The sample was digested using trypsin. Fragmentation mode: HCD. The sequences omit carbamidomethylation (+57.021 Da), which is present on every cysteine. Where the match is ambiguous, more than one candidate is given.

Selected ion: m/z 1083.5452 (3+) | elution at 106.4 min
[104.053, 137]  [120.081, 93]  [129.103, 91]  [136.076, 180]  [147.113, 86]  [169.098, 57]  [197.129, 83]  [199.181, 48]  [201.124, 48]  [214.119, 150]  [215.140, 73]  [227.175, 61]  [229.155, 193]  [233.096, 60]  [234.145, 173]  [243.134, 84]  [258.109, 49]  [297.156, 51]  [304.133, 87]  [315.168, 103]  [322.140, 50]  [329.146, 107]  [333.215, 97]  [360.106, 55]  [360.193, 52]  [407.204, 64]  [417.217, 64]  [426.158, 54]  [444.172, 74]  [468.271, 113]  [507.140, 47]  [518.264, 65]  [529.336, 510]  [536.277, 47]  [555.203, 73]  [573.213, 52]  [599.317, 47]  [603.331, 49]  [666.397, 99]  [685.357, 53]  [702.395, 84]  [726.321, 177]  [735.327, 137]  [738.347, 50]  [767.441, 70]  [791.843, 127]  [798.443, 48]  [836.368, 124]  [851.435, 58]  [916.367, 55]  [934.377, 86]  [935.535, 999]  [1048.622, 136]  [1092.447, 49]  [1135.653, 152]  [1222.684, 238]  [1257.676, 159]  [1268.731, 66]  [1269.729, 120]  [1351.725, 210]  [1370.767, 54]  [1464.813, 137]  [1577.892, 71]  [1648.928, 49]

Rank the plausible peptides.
{"GGVDDEM[+15.9949]TLSAYITMALLESSLPATHPVVSK": "98%"}

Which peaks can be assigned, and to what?
104.053 -> immonium M, 129.103 -> y1-H2O, 136.076 -> immonium Y, 147.113 -> y1, 169.098 -> internal-PA, 197.129 -> internal-PV, 199.181 -> internal-LL-CO, 201.124 -> internal-LS, 214.119 -> b3, 215.140 -> internal-TL, 227.175 -> internal-LL, 233.096 -> internal-TM, 234.145 -> y2, 243.134 -> internal-LE, 304.133 -> internal-TMA, 322.140 -> internal-SAY, 329.146 -> b4, 333.215 -> y3, 360.106 -> internal-DDE, 407.204 -> internal-PATH, 417.217 -> internal-ITMA, 426.158 -> b5-H2O, 444.172 -> b5, 468.271 -> y9++, 507.140 -> internal-DDEM[+15.9949], 529.336 -> y5, 555.203 -> b6-H2O, 573.213 -> b6, 603.331 -> y12-NH3++, 666.397 -> y6, 767.441 -> y7, 916.367 -> b9-H2O, 934.377 -> b9, 935.535 -> y9, 1048.622 -> y10, 1092.447 -> b11, 1135.653 -> y11, 1222.684 -> y12, 1351.725 -> y13, 1464.813 -> y14, 1577.892 -> y15, 1648.928 -> y16